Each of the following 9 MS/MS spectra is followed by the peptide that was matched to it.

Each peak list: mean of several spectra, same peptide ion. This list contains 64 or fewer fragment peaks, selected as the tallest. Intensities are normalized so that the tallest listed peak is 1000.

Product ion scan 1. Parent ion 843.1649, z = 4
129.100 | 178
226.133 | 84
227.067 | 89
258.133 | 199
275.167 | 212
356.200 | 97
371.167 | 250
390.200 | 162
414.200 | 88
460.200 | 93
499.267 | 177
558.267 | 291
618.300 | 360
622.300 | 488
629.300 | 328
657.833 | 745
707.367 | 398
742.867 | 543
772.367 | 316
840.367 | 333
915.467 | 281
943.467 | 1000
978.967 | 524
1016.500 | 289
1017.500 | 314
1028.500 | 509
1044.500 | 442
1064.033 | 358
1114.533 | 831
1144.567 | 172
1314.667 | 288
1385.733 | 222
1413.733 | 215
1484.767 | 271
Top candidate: VGSSMRPSLEAQAVAPSGEWSKPPSGSAVEDQK
Match confidence: highly likely, 90%
Chemical formula: C143H229N41O51S
Backbone bonds with an ion: 12 of 32
Species: Rattus norvegicus
Interpreted peaks: 129.100 = a2 | 275.167 = y2 | 390.200 = y3 | 499.267 = int. WSKP | 558.267 = b11++ | 618.300 = b6 | 622.300 = b12++ | 629.300 = y18+++ | 657.833 = b13++ | 707.367 = b14++ | 742.867 = b15++ | 915.467 = b9 | 943.467 = y18++ | 978.967 = y19++ | 1017.500 = y10 | 1028.500 = y20++ | 1044.500 = b10 | 1064.033 = y21++ | 1114.533 = y11 | 1314.667 = b13 | 1385.733 = a14 | 1413.733 = b14 | 1484.767 = b15

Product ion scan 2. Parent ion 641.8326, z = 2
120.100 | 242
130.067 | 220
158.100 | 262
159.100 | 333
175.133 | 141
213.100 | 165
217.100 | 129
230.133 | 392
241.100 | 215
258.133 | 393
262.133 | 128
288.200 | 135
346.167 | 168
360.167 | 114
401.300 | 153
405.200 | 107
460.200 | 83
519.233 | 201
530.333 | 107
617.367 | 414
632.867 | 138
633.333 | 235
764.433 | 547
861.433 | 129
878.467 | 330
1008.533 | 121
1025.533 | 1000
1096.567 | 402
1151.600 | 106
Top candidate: WAFNFSELIR
Match confidence: almost certain, 99%
Chemical formula: C62H87N15O15
Backbone bonds with an ion: 8 of 9
Species: Rattus norvegicus
Interpreted peaks: 230.133 = a2 | 258.133 = b2 | 288.200 = y2 | 401.300 = y3 | 405.200 = b3 | 519.233 = b4 | 530.333 = y4 | 617.367 = y5 | 633.333 = parent-NH3++ | 764.433 = y6 | 861.433 = y7-NH3 | 878.467 = y7 | 1008.533 = y8-NH3 | 1025.533 = y8 | 1096.567 = y9

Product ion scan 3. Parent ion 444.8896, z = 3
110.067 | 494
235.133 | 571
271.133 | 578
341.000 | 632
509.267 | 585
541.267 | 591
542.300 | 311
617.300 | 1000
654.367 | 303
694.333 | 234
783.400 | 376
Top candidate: VSEPHELPPGDR
Match confidence: highly likely, 90%
Chemical formula: C57H89N17O20
Backbone bonds with an ion: 5 of 11
Species: Rattus norvegicus
Interpreted peaks: 271.133 = y5++ | 509.267 = y9++ | 541.267 = y5 | 617.300 = y11++ | 654.367 = y6 | 783.400 = y7

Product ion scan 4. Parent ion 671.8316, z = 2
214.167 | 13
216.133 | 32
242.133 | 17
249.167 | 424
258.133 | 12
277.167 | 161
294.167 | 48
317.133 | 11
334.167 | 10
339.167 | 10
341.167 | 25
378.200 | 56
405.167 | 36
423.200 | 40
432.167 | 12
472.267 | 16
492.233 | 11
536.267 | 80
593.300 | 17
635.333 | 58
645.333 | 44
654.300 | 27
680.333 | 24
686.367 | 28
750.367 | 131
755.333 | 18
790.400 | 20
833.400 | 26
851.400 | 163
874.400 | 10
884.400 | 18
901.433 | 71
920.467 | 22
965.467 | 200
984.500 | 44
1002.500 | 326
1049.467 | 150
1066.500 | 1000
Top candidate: YITNTDVLEM(ox)K
Match confidence: almost certain, 99%
Chemical formula: C58H95N13O21S
Backbone bonds with an ion: 7 of 10
Species: Rattus norvegicus
Interpreted peaks: 249.167 = a2 | 378.200 = b3 | 405.167 = y3-H2O | 423.200 = y3 | 432.167 = int. TNTD | 472.267 = y4-CH4SO | 492.233 = b4 | 536.267 = y4 | 593.300 = b5 | 635.333 = y5 | 686.367 = y6-CH4SO | 750.367 = y6 | 833.400 = y7-H2O | 851.400 = y7 | 920.467 = b8 | 965.467 = y8 | 1002.500 = y9-CH4SO | 1049.467 = y9-NH3 | 1066.500 = y9

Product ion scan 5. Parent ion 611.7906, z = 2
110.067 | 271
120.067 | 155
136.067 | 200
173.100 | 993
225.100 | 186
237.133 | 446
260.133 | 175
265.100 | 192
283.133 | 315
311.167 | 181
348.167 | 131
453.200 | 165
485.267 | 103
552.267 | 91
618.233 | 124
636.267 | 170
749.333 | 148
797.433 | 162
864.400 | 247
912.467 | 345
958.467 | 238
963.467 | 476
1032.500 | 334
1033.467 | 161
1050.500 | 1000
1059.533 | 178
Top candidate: TYFSHIDVSPG
Match confidence: almost certain, 99%
Chemical formula: C56H79N13O18
Backbone bonds with an ion: 5 of 10
Species: Rattus norvegicus
Interpreted peaks: 173.100 = y2 | 225.100 = int. SH | 237.133 = a2 | 260.133 = y3 | 552.267 = y10-H2O++ | 636.267 = b5 | 864.400 = b7 | 958.467 = y9 | 963.467 = b8 | 1032.500 = b9-H2O | 1050.500 = b9

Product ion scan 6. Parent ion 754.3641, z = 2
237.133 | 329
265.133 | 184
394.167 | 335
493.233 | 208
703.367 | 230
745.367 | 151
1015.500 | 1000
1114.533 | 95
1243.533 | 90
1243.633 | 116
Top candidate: TYEVPNTPLC(cam)SAR
Match confidence: highly likely, 90%
Chemical formula: C64H102N18O22S
Backbone bonds with an ion: 5 of 12
Species: Rattus norvegicus
Interpreted peaks: 237.133 = a2 | 394.167 = b3 | 493.233 = b4 | 703.367 = y6 | 745.367 = parent-H2O++ | 1015.500 = b9 | 1243.633 = y11

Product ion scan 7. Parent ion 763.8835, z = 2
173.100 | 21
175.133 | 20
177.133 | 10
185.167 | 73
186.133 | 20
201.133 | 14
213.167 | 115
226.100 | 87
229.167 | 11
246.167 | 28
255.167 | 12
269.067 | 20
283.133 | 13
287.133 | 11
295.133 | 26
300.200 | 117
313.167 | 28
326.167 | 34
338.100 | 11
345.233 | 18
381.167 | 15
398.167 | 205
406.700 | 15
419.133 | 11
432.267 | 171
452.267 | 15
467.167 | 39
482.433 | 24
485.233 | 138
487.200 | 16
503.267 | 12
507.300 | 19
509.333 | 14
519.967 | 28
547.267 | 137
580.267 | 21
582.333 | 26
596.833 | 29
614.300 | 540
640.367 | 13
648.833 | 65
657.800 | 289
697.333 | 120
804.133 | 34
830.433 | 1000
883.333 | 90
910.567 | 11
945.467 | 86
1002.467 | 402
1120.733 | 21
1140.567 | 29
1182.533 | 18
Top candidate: VLSPQGDPWDSVAR
Match confidence: almost certain, 99%
Chemical formula: C67H103N19O22
Backbone bonds with an ion: 9 of 13
Species: Rattus norvegicus
Interpreted peaks: 185.167 = a2 | 213.167 = b2 | 246.167 = y2 | 300.200 = b3 | 345.233 = y3 | 398.167 = int. PQGD | 406.700 = y7-H2O++ | 432.267 = y4 | 507.300 = b5-H2O | 547.267 = y5 | 582.333 = b6 | 614.300 = y11++ | 648.833 = y12-H2O++ | 657.800 = y12++ | 697.333 = b7 | 830.433 = y7 | 945.467 = y8 | 1002.467 = y9 | 1182.533 = b11

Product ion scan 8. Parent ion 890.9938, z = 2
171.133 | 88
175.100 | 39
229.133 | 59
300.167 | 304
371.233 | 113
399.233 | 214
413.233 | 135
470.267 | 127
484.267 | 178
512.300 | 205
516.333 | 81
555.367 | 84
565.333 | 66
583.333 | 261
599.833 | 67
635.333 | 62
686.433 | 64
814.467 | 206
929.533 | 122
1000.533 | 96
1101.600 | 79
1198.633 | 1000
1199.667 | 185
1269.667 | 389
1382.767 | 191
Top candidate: VAEVIAPTADGAAVELVR
Match confidence: almost certain, 99%
Chemical formula: C78H133N21O26
Backbone bonds with an ion: 10 of 17
Interpreted peaks: 300.167 = b3 | 371.233 = a4 | 399.233 = b4 | 512.300 = b5 | 516.333 = y4 | 565.333 = b6-H2O | 583.333 = b6 | 599.833 = y12++ | 635.333 = y13++ | 686.433 = y6 | 814.467 = y8 | 929.533 = y9 | 1000.533 = y10 | 1101.600 = y11 | 1198.633 = y12 | 1269.667 = y13 | 1382.767 = y14

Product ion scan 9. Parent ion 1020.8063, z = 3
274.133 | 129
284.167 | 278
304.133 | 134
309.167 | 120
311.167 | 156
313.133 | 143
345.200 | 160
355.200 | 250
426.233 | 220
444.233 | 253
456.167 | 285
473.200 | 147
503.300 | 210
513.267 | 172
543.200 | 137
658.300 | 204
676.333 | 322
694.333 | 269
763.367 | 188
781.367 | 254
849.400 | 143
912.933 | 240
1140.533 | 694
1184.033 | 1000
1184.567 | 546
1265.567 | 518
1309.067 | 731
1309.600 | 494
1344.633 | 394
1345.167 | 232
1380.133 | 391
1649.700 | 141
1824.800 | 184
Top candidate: VTTAASYSPDQDAGFLQMHDFFQQDLK
Match confidence: highly likely, 90%
Chemical formula: C136H198N34O45S
Backbone bonds with an ion: 8 of 26
Species: Rattus norvegicus
Interpreted peaks: 284.167 = b3-H2O | 355.200 = b4-H2O | 426.233 = b5-H2O | 444.233 = b5 | 456.167 = int. PDQD | 503.300 = y4 | 513.267 = b6-H2O | 676.333 = b7-H2O | 694.333 = b7 | 763.367 = b8-H2O | 781.367 = b8 | 912.933 = y15++ | 1140.533 = y19++ | 1184.033 = y20++ | 1265.567 = y21++ | 1309.067 = y22++ | 1344.633 = y23++ | 1380.133 = y24++ | 1824.800 = y15

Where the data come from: The analysed material came from Rattus norvegicus. The method of fragmentation was CID.